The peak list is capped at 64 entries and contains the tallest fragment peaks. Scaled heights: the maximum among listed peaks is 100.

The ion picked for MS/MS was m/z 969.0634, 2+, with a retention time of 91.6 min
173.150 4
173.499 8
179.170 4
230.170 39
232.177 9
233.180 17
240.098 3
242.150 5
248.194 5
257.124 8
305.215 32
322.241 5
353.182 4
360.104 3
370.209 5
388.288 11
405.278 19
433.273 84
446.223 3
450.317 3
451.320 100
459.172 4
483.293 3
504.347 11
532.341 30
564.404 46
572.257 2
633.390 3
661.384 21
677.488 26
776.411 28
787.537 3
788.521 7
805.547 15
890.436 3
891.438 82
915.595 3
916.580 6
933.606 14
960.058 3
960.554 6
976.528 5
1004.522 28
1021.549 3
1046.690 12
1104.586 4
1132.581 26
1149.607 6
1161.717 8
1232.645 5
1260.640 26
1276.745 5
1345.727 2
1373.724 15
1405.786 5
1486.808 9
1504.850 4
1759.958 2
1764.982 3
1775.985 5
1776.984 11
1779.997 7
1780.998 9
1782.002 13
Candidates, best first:
1) (+304.21)-QVEDDIQQLLK(+304.21), firm, 99%
Mods: a TMTpro tag on the N-terminus and a TMTpro tag on K11; Chemical formula: C73[13C]14H147N17[15N]4O27; Precursor mass error: -0.2 ppm; Bonds covered: 10 of 10; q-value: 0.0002; Protein: 26S proteasome regulatory subunit 7 (Psmc2, Q63347); Protein positions: 47-57; Taxon: Rattus norvegicus; Measured neutral mass: 1936.112 Da; Residues the ladder does not order: none
Fragment matches: 451.320 y1 | 433.273 b1 | 891.438 b5 | 564.404 y2 | 305.215 cleaved tag | 532.341 b2 | 776.411 b4 | 1004.522 b6 | 1132.581 b7 | 1260.640 b8 | 677.488 y3 | 661.384 b3 | 405.278 a1 | 1373.724 b9 | 805.547 y4 | 933.606 y5 | 1046.690 y6 | 504.347 a2 | 1486.808 b10 | 1161.717 y7 | 257.124 int QQ | 788.521 y4-NH3 | 916.580 y5-NH3 | 960.554 prec-NH3++ | 1276.745 y8 | 370.209 int IQQ | 1232.645 a8 | 1405.786 y9 | 976.528 a6 | 242.150 int IQ | 1504.850 y10 | 1104.586 a7 | 459.172 int VEDD | 787.537 y4-H2O | 360.104 int EDD | 633.390 a3 | 483.293 int IQQL | 960.058 prec-H2O++ | 1345.727 a9

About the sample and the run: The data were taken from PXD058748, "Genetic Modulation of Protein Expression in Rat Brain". Sample species: Rattus norvegicus. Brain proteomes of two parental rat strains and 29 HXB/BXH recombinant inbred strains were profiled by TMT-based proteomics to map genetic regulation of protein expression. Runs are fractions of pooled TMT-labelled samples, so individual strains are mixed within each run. Sample conditions: material: whole brain. Enzyme used for proteolysis: trypsin. Mass spectrometer Orbitrap Fusion, fragmentation HCD.